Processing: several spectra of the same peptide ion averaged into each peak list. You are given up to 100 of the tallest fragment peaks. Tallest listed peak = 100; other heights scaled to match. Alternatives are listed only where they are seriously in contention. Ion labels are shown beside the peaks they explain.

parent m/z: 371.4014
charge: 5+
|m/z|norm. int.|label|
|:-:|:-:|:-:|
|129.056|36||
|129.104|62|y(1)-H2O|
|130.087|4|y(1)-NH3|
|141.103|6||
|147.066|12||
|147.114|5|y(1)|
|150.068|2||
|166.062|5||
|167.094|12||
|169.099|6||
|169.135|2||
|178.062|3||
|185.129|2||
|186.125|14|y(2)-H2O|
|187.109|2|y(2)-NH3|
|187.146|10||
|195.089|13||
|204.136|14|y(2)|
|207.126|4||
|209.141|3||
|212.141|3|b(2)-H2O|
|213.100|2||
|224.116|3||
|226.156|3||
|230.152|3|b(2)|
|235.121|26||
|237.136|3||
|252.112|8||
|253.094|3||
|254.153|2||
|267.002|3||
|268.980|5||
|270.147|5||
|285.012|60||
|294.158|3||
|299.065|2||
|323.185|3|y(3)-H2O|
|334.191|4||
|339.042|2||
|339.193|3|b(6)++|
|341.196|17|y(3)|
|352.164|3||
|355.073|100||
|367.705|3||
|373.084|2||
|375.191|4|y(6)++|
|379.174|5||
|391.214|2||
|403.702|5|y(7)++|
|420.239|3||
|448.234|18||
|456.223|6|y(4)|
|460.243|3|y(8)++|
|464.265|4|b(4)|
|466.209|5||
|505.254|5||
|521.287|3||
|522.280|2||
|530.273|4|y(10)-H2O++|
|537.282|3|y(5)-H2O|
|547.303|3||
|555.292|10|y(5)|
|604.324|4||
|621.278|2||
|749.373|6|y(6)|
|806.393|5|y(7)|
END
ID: TKPHVNVGTIGH[+57.0215]VDHGK
Estimated probability: 98%
Modified residues: carbamidomethylation on H12; Theoretical neutral mass: 1851.9704 Da; Explained intensity: 30%

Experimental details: The biological source of the sample is Escherichia coli. Fragmentation by HCD.